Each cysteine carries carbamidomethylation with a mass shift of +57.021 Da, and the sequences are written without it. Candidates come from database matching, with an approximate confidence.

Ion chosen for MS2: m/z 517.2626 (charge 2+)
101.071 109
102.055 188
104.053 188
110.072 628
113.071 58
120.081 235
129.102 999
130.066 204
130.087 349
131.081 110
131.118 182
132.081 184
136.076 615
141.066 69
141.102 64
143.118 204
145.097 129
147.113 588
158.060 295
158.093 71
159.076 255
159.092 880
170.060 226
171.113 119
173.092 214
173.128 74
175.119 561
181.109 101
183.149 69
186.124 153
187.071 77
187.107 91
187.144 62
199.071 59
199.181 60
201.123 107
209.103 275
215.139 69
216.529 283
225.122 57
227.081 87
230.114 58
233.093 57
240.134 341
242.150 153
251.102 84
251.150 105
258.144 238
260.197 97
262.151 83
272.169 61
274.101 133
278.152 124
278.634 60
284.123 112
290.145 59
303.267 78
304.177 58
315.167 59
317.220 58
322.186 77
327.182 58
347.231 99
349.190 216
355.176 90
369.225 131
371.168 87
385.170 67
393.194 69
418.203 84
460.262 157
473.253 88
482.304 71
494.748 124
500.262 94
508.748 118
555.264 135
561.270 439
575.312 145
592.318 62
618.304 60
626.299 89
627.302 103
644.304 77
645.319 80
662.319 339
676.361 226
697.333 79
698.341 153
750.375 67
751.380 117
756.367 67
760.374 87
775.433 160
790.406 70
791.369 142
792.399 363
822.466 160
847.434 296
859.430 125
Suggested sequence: WGKTPDAMK - 99%
Mods: none | Molecular formula: C46H72N12O13S | Monoisotopic mass: 1032.5063 Da | Backbone bonds with an ion: 7 of 8 | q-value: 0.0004 | Species: Homo sapiens | Measured neutral mass: 1032.511 Da | Cleavage: one end was not made by the enzyme | Order not fixed by the main ion series: P5-D6
Annotated peaks:
147.113	y1 +K
278.152	y2 +M
349.190	y3 +A
561.270	y5 +PD
662.319	y6 +T
790.406	y7 +K
847.434	y8 +G
473.253	b4
756.367	b7 +PDA
129.102	y1-18
130.087	y1-17
644.304	y6-18
355.176	b3-17
508.748	prec-17^2+
284.123	internal-PDA
385.170	internal-TPDA
104.053	immonium M
159.092	immonium W

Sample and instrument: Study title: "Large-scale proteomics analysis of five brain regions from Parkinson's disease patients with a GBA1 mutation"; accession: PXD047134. The analysed material came from Homo sapiens. Sample details: material: brain tissue; clinical group: control. Protease for the digest: trypsin. Fragment spectra were generated by HCD and measured on Q Exactive HF.